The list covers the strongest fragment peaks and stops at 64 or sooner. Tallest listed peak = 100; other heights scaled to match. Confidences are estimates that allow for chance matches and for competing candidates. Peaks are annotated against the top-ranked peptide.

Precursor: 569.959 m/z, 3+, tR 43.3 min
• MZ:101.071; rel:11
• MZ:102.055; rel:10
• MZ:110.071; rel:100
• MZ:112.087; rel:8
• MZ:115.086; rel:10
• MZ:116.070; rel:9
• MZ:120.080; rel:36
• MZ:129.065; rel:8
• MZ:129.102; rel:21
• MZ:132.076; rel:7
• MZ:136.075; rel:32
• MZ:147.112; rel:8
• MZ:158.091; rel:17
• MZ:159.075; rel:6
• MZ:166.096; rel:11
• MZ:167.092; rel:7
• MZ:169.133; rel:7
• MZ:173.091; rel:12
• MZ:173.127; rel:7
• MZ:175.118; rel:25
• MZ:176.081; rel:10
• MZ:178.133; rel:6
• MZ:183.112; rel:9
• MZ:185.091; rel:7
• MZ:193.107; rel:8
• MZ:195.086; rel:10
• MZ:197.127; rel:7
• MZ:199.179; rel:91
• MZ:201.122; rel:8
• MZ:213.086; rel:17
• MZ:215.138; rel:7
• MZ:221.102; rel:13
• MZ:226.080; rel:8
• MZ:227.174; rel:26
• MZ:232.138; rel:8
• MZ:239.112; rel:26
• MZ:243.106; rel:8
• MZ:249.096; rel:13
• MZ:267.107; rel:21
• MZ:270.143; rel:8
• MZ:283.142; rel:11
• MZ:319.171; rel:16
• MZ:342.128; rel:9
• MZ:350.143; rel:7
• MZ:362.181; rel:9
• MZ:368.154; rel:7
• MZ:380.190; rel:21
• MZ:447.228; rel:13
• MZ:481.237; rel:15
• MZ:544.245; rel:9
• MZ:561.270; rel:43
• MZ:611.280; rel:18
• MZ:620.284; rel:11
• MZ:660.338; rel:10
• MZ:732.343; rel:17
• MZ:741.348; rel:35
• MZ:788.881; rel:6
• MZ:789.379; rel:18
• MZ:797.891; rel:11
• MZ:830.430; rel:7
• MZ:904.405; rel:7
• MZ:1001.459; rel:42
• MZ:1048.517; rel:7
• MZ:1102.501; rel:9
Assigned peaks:
175.118  y1
232.138  y2
319.171  y3
447.228  y4
561.270  y5
660.338  y6
789.379  y7
904.405  y8
1001.459  y9
1102.501  y10
620.284  y11^2
741.348  y13^2
797.891  y14^2
227.174  b2
1048.517  b9
158.091  y1-NH3
544.245  y5-NH3
611.280  y11-H2O^2
732.343  y13-H2O^2
788.881  y14-H2O^2
199.179  a2
185.091  internal PD-CO
213.086  internal PD
221.102  internal HT-H2O
239.112  internal HT
243.106  internal NQ
249.096  internal EH-H2O
267.107  internal EH
342.128  internal PDE
350.143  internal EHT-H2O
362.181  internal LEH-H2O
368.154  internal EHT
380.190  internal LEH
481.237  internal LEHT
101.071  Q immonium
102.055  E immonium
110.071  H immonium
112.087  R-NH3 immonium
First choice: IILEHTPDEVNQSGR (confidence 0.99)
PTMs: none
Calculated mass: 1706.8588 Da
Explained intensity: 73%
Bond coverage: 13 of 14
Protein match: BMA-LAM-3 (bma-lam-3, A0A0I9N666)
Location: 1390-1404
Species: Brugia malayi

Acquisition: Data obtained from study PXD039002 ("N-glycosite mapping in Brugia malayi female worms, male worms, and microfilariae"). Biological source: Brugia malayi. Conditions of this sample: material: microfilariae; time: microfilariae; treatment: PNGase F deglycosylation in 18O water; extract: total tryptic peptides (no enrichment). Protease for the digest: trypsin. These are HCD spectra acquired on Q Exactive.